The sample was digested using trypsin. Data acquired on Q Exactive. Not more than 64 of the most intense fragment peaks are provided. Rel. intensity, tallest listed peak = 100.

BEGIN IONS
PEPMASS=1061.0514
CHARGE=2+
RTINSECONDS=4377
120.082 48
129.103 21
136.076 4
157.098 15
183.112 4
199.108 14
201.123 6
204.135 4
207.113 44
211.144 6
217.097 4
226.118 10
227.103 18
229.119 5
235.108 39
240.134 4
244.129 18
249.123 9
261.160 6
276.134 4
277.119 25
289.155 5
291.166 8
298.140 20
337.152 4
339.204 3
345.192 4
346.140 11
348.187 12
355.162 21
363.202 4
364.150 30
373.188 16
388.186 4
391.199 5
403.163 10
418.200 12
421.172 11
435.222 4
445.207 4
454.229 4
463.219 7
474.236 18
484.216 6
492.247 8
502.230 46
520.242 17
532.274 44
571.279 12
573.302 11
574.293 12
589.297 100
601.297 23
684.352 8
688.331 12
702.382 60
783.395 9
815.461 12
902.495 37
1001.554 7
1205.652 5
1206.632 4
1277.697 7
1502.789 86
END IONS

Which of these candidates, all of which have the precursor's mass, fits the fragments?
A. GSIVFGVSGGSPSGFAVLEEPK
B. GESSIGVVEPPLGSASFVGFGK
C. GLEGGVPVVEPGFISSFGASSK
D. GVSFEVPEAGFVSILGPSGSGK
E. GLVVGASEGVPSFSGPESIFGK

Final answer: D, GVSFEVPEAGFVSILGPSGSGK. Count the b and y ions that match: 0 for A, 1 for B, 0 for C, 16 for D and 1 for E.

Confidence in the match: very strong, 99%
Peak identities: 589.30 [y7]; 1502.79 [y16]; 702.38 [y8]; 120.08 [F immonium]; 502.23 [b5-H2O]; 207.11 [SF-CO internal]; 532.27 [y6]; 235.11 [SF internal]; 902.50 [y10]; 364.15 [SFE internal]; 277.12 [FE internal]; 601.30 [b6-H2O]; 129.10 [a2]; 355.16 [PEAG internal]; 298.14 [PEA internal]; 244.13 [b3]; 227.10 [PE internal]; 520.24 [b5]; 373.19 [b4-H2O]; 157.10 [b2]; 199.11 [PE-CO internal]; 815.46 [y9]; 571.28 [y7-H2O]; 348.19 [y4]; 418.20 [y5-NH3]; 346.14 [SFE-H2O internal]; 226.12 [b3-H2O]; 249.12 [FE-CO internal]; 492.25 [a5]; 291.17 [y3]; 463.22 [VSFE internal]; 1001.55 [y11]; 201.12 [SI internal]; 1205.65 [y13]; 229.12 [EV internal]; 391.20 [b4]; 183.11 [SI-H2O internal]; 217.10 [SF-H2O internal]; 204.14 [y2]; 435.22 [y5]; 276.13 [AGF internal]; 363.20 [a4]